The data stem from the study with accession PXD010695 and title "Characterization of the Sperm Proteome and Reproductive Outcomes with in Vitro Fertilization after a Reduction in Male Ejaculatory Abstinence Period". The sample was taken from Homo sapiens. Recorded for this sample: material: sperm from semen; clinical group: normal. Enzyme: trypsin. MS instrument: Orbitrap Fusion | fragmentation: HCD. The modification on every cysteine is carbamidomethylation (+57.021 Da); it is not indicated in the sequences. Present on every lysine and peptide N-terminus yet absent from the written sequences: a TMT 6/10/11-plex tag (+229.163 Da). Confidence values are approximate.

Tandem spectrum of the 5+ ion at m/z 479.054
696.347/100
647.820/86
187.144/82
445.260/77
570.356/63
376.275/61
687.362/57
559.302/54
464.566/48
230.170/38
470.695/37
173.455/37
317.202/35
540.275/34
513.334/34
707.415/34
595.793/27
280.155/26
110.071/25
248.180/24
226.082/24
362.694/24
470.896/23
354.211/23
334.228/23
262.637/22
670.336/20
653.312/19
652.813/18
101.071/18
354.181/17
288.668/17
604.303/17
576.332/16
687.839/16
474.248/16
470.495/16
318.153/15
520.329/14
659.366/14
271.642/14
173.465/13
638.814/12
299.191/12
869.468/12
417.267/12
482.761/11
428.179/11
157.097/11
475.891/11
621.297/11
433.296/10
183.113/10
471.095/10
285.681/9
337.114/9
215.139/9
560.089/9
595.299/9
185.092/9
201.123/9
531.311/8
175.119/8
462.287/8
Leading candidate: SQNQVTIPSQDQEHGHK
Assignment confidence: high, 99%
Mods: only the fixed ones; Elemental formula: C95[13C]8H165N29[15N]2O34; Monoisotopic mass: 2390.2344 Da; Share of listed intensity explained: 70%; Bonds covered: 13 of 16; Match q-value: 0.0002; From protein: Semenogelin-2 (SEMG2, Q02383); Protein's organism: Homo sapiens; Precursor neutral mass: 2390.234 Da; Order taken from the database: V5-I7, Q12-E13
Fragment assignments:
immonium Q	101.07
immonium H	110.07
int(PS-CO)	157.10
int(VT-H2O)	183.11
int(PS)	185.09
int(TI-CO)	187.14
int(VT)	201.12
int(TI)	215.14
tag ion	230.17
y3++	285.68
b1	317.20
y4++	354.21
y1	376.28
a2	417.27
int(PSQD)	428.18
b2	445.26
y10+++	464.57
y6-NH3++	474.25
y6++	482.76
y2	513.33
a3	531.31
y7++	540.28
b3	559.30
y3	570.36
y8-H2O++	595.30
y8-NH3++	595.79
y8++	604.30
y9-H2O++	638.81
y9++	647.82
a4	659.37
b4-NH3	670.34
b4	687.36
y10-NH3++	687.84
y10++	696.35
y4	707.42
b6-H2O	869.47